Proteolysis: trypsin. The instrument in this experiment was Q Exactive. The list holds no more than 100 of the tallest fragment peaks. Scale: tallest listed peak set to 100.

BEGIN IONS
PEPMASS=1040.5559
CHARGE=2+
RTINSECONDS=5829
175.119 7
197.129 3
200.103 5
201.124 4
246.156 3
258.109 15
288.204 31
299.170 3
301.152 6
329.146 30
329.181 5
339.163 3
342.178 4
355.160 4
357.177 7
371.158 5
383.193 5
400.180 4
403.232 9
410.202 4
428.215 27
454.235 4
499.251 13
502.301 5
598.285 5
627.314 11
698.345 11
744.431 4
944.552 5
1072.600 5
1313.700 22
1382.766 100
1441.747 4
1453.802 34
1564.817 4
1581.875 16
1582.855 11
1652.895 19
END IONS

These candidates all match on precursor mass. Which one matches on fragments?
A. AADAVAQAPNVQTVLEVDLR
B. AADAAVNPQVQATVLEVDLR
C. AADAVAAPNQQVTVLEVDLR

The answer is A.

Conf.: 0.99
Fragment annotation: y1 (175.119), y2 (288.204), y3 (403.232), y4 (502.301), y6 (744.431), y8 (944.552), y9 (1072.600), y12 (1382.766), y13 (1453.802), y14 (1581.875), y15 (1652.895), b3 (258.109), b4 (329.146), b5 (428.215), b6 (499.251), b7 (627.314), b8 (698.345), y14-NH3 (1564.817), b5-H2O (410.202), a4 (301.152), int(AQ) (200.103), int(TV) (201.124), int(VAQ) (299.170), int(VQT) (329.181), int(NVQ) (342.178), int(ADAV) (357.177)